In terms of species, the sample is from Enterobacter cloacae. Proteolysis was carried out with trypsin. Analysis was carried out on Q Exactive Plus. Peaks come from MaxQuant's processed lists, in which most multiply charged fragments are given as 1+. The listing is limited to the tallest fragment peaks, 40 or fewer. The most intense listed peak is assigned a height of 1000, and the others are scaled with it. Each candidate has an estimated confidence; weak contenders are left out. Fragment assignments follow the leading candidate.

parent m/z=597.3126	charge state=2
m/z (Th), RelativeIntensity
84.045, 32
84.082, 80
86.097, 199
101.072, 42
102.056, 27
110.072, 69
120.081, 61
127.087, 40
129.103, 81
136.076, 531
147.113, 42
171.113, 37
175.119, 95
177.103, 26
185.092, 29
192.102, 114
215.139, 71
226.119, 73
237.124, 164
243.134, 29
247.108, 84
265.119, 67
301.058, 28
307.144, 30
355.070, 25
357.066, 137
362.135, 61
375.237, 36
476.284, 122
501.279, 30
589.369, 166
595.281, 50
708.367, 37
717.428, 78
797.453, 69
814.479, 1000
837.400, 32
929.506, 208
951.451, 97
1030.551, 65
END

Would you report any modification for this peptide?
No.

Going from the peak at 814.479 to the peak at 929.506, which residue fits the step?
Gap 115.027: aspartate (D), residue mass 115.027.

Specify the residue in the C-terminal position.
Arginine, R.

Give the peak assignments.
  814.48 y7
  136.08 imm(Y)
  929.51 y8
  86.10 imm(L/I)
  589.37 y5
  237.12 a2
  476.28 y4
  175.12 y1
  247.11 b2-H2O
  717.43 y6
  226.12 int PQ
  215.14 int LT
  797.45 y7-NH3
  265.12 b2
  1030.55 y9
  362.14 b3-H2O
  101.07 imm(Q)
  375.24 y3
  84.05 imm(Q-NH3)

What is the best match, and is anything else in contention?
YTDPQLTTVR
P(correct): 99%

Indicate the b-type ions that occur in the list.
b2.